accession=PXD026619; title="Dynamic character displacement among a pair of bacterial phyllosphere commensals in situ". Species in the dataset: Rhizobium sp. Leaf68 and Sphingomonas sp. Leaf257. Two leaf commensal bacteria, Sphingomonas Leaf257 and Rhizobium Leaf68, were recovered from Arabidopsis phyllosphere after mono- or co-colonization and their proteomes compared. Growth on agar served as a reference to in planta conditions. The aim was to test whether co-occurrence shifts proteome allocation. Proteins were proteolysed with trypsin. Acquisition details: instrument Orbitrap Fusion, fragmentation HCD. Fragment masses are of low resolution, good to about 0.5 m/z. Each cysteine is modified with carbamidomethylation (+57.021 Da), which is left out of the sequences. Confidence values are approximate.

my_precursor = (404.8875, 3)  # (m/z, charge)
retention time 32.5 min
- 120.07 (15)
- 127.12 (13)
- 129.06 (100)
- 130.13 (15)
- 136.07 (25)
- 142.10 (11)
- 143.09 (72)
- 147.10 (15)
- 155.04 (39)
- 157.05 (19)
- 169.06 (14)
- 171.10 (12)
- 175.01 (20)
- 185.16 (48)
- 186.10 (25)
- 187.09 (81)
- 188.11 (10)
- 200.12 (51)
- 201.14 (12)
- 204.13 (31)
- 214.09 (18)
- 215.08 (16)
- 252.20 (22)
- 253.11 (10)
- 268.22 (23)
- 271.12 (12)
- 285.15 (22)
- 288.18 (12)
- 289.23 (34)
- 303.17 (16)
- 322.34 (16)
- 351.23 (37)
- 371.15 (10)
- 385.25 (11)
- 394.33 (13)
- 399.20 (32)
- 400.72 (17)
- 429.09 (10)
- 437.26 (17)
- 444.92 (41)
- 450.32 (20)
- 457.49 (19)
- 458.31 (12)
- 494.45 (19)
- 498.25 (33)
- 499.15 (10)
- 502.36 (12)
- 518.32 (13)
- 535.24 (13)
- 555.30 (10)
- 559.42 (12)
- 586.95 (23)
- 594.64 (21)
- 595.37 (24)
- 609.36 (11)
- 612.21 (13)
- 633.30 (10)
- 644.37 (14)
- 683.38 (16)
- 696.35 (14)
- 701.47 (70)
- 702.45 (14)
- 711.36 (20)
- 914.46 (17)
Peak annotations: {"147.10": "y1", "204.13": "y2", "303.17": "y3", "450.32": "y4", "644.37": "y6", "701.47": "y7", "351.23": "y7(2+)", "400.72": "y8(2+)", "914.46": "y10", "129.06": "b2", "200.12": "b3", "187.09": "y2-NH3", "385.25": "a6", "285.15": "b8(2+) or y3-H2O", "399.20": "precursor-H2O(3+)", "120.07": "immonium F", "702.45": "y7 13C"}
Proposed peptide: GAAVGGVGGHFVGK
Confidence: high
Close rivals: none
Mods: none; Chemical formula: C54H85N17O15; Intensity explained: 39%; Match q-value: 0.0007; Neutral mass: 1211.641 Da; Residues the ladder does not order: G1-A2, G9-H10